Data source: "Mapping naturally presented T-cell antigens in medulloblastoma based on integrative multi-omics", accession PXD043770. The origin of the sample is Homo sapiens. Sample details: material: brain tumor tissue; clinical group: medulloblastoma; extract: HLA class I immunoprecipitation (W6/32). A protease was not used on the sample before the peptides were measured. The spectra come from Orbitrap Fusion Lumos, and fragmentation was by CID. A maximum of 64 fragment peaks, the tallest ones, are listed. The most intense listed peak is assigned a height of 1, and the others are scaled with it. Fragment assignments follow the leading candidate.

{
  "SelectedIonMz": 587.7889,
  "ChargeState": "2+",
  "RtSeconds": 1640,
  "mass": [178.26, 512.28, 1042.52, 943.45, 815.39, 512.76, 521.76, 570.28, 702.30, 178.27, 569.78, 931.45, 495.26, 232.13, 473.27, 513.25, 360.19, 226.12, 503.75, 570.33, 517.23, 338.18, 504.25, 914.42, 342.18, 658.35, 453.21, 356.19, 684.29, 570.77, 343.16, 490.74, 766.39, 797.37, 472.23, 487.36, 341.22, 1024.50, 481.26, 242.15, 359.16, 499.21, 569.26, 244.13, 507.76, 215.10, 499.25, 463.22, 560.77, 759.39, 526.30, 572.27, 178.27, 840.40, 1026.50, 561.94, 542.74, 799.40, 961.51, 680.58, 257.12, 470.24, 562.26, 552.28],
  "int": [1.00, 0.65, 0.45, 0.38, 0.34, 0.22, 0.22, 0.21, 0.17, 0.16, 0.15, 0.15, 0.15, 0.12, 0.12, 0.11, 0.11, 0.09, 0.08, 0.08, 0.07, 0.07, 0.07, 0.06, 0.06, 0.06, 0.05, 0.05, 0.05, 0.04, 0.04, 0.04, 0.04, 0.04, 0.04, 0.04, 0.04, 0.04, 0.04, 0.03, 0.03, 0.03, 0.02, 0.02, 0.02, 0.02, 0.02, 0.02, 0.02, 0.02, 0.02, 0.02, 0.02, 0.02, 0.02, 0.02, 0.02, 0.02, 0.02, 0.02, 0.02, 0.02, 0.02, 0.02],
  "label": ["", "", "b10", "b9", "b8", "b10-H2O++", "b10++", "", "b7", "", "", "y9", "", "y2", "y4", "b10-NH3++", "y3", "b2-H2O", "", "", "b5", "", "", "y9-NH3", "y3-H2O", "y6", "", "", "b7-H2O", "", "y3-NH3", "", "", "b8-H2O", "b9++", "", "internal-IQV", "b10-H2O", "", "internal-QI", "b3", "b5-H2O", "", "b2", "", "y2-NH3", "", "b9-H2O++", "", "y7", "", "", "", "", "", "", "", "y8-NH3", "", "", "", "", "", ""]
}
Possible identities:
1) DKDGTGQIQVN, 99%
Modifications: none
Error: +0.6 ppm
Cleavages seen: 8 of 10
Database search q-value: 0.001
Taxon: Homo sapiens
Measured neutral mass: 1173.563 Da